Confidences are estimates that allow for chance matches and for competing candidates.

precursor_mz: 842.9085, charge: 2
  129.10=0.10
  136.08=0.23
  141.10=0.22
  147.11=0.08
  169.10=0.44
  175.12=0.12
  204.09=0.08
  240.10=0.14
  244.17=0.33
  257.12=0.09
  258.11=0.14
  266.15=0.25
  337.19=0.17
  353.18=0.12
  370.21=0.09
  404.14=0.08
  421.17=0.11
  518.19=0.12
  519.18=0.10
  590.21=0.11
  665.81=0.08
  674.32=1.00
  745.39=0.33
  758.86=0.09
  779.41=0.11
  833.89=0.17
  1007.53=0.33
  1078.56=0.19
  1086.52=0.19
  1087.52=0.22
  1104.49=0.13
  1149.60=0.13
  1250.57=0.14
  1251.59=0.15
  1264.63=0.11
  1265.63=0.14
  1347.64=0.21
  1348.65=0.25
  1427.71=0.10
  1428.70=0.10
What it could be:
* QEYDAAYVAQQTAAR, probability 90%
Mods: none | Molecular formula: C72H109N21O26 | Monoisotopic mass: 1683.7853 Da | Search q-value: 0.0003
Interpreted peaks:
ion	m/z
immonium Y	136.08
y(1)	175.12
b(2)-H2O	240.10
b(2)	258.11
b(3)-NH3	404.14
b(3)	421.17
b(4)-H2O	518.19
b(4)-NH3	519.18
b(5)-NH3	590.21
y(7)	745.39
parent-H2O²⁺	833.89
y(9)	1007.53
y(10)	1078.56
y(11)	1149.60
y(12)	1264.63
y(12) isotope	1265.63
y(13)	1427.71

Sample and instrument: Proteolysis: trypsin. Fragmentation used: HCD.